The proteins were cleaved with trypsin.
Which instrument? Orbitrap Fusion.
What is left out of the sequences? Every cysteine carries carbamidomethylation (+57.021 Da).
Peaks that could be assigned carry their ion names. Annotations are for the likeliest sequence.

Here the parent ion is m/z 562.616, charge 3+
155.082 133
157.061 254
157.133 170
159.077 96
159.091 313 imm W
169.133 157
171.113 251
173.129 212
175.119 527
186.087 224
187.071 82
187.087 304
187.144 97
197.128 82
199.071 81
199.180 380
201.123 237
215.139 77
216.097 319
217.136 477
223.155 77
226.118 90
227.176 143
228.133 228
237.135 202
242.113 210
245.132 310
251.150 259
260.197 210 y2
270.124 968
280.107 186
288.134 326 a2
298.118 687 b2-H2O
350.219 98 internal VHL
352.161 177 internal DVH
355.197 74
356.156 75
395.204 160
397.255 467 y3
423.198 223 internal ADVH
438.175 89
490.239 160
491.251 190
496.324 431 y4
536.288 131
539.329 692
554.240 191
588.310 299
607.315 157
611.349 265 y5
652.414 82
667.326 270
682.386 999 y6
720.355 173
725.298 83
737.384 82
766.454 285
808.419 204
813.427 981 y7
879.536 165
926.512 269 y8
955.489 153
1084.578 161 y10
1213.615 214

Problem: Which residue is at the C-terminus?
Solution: K, lysine.

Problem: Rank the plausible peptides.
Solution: EWANTGTIMADVHLK, probability 99%

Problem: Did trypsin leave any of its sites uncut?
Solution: Zero.